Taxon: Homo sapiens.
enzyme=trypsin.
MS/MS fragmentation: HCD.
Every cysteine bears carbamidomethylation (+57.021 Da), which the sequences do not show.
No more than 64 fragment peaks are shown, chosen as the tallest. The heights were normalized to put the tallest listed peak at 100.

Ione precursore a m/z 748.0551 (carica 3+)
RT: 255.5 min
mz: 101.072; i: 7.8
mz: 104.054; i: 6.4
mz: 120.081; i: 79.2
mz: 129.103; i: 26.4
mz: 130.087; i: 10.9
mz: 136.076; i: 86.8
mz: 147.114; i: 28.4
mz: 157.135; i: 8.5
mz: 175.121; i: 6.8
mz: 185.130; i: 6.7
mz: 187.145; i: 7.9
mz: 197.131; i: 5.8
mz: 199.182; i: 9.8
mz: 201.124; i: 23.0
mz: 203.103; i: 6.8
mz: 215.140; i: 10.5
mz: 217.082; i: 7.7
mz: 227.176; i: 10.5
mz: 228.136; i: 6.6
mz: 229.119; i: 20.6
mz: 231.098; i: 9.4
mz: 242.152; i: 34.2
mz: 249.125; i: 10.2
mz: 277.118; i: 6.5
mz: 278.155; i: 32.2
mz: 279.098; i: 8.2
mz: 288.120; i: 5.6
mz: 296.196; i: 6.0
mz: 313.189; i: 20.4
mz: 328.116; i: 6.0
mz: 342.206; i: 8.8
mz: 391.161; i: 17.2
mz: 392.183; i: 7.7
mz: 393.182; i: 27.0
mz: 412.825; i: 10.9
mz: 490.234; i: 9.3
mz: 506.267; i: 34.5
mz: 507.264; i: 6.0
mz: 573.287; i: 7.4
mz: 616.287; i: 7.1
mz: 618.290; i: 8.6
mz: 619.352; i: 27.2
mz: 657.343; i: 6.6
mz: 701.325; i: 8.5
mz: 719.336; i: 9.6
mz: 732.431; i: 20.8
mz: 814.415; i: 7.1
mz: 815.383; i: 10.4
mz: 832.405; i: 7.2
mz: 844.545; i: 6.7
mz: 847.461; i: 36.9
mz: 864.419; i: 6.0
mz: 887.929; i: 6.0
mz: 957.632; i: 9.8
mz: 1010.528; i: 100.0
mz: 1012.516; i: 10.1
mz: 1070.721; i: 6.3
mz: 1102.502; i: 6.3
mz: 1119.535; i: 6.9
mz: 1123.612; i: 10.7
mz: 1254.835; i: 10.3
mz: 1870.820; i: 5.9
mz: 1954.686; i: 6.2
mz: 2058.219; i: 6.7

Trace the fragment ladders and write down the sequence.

A neutral mass of 2241.143 Da follows from the precursor at m/z 748.0551 with charge 3+.

y series, C-terminal residue first, counted from water plus a proton (19.018):
y1 147.114: +128.096 = K
y2 278.155: +131.041 = M
y3 393.182: +115.027 = D
y4 506.267: +113.085 = L/I
y5 619.352: +113.085 = L/I
y6 732.431: +113.079 = L/I
y7 847.461: +115.030 = D
y8 1010.528: +163.067 = Y
y9 1123.612: +113.084 = L/I
Remainder from the last y ion to MH+: 1118.54 = a gap of unknown composition

b series read N-terminus first; origin at a proton (1.007):
b2 277.118: +276.111 = perhaps E + F (order unknown)
b3 391.161: +114.043 = N
b4 490.234: +99.073 = V
b5 618.290: +128.056 = Q
b6 719.336: +101.046 = T
b? 1119.535: +400.199 = a gap of unknown composition

Result: [gap 276.111]NVQT[gap 400.199]LYDLLLDMK, incomplete where a mass is shown. Any L could be I.

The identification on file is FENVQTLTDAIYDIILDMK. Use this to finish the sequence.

276.111 Da is FE, whose residues add up to 276.111.
400.199 Da is LTDA, whose residues add up to 400.196.
The peptide's calculated mass is 2241.124 Da.

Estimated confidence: almost certain, 99%
Marked peaks: 1010.528 = y8 | 136.076 = imm Y | 120.081 = imm F | 847.461 = y7 | 506.267 = y4 | 278.155 = y2 | 147.114 = y1 | 619.352 = y5 | 393.182 = y3 | 129.103 = y1-H2O | 201.124 = DI-CO internal | 732.431 = y6 | 229.119 = DI internal | 391.161 = b3 | 130.087 = y1-NH3 | 1123.612 = y9 | 215.140 = TL internal | 227.176 = II internal | 249.125 = a2 | 199.182 = II-CO internal | 719.336 = b6 | 490.234 = b4 | 342.206 = DII internal | 618.290 = b5 | 701.325 = b6-H2O | 157.135 = AI-CO internal | 279.098 = YD internal | 187.145 = TL-CO internal | 101.072 = imm Q | 392.183 = IYD internal | 217.082 = TD internal | 814.415 = b7-H2O | 1119.535 = b10 | 185.130 = AI internal | 228.136 = VQ internal | 277.118 = b2 | 104.054 = imm M | 1102.502 = b10-NH3 | 197.131 = TL-H2O internal | 288.120 = TDA internal